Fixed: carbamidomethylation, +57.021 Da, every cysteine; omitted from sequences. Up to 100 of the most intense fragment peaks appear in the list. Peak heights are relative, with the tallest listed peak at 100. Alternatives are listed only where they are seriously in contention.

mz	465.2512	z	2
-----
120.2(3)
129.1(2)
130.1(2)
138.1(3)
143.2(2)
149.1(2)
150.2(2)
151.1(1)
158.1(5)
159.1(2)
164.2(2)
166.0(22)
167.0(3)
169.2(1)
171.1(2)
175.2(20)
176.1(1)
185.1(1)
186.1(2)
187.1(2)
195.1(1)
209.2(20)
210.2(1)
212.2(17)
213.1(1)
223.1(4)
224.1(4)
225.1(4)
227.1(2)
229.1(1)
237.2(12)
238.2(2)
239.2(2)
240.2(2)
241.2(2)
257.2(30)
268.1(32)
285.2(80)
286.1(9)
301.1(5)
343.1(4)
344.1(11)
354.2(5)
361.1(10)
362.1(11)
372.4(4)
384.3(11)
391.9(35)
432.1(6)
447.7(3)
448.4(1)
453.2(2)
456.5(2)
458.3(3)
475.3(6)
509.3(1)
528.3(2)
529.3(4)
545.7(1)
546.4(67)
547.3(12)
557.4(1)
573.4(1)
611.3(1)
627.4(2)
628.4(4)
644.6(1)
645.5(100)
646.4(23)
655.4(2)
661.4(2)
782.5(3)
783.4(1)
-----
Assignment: FHVANSVR (high)
Precursor mass error: -0.1 ppm
Backbone bonds with an ion: 6 of 7
Measured neutral mass: 928.488 Da
Assignments:
m/z 175.2: y1
m/z 361.1: y3
m/z 475.3: y4
m/z 546.4: y5
m/z 645.5: y6
m/z 782.5: y7
m/z 391.9: y7++
m/z 285.2: b2
m/z 384.3: b3
m/z 158.1: y1-NH3
m/z 458.3: y4-NH3
m/z 529.3: y5-NH3
m/z 627.4: y6-H2O
m/z 257.2: a2
m/z 456.5: p-H2O++
m/z 547.3: y5 M+1
m/z 646.4: y6 M+1
m/z 783.4: y7 M+1

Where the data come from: This sample is of Mycolicibacterium smegmatis origin. Sample conditions: material: whole cells; medium: Middlebrook 7H9; time: mid-exponential phase (OD600 0.8); genotype: wild type. The proteins underwent trypsin digestion. The data come from Orbitrap Fusion. Fragment m/z values are accurate only to about 0.5.